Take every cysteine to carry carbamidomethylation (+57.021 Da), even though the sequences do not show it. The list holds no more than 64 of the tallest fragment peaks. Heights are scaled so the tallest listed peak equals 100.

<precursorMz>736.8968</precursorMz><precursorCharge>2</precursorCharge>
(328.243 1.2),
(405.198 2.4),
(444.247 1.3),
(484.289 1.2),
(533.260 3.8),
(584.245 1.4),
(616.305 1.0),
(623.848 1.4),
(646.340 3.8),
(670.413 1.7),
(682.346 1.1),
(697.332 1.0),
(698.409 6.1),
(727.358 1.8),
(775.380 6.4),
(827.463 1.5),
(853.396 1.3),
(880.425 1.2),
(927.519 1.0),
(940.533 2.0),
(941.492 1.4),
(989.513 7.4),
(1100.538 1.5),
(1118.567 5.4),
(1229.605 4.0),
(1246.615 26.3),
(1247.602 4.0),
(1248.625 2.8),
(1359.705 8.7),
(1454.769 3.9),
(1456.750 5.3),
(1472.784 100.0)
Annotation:
- 405.198: y3 +EEK
- 533.260: y4 +Q
- 646.340: y5 +L
- 775.380: y6 +E
- 989.513: y7 +K[hydroxyisobutyryl]
- 1118.567: y8 +E
- 1246.615: y9 +Q
- 1359.705: y10 +L
- 698.409: b5
- 827.463: b6 +E
- 940.533: b7 +L
- 1100.538: y8-H2O
- 1229.605: y9-NH3
- 670.413: a5
- 1472.784: p
Peptide matches:
  LLQEK[hydroxyisobutyryl]ELQEEK, 90%
PTMs: hydroxyisobutyrylation on K5; Formula: C64H109N15O24; Mass error: +1.4 ppm; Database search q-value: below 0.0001; Source protein: Coiled-coil domain-containing protein 50 (Ccdc50, Q810U5); Position in protein: 115-125

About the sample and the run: Sample origin: Mus musculus. Experimental condition: material: kidney. Proteins were cut into peptides with trypsin. These spectra were measured on timsTOF Pro. Peaks come from MaxQuant's processed lists, in which most multiply charged fragments are given as 1+.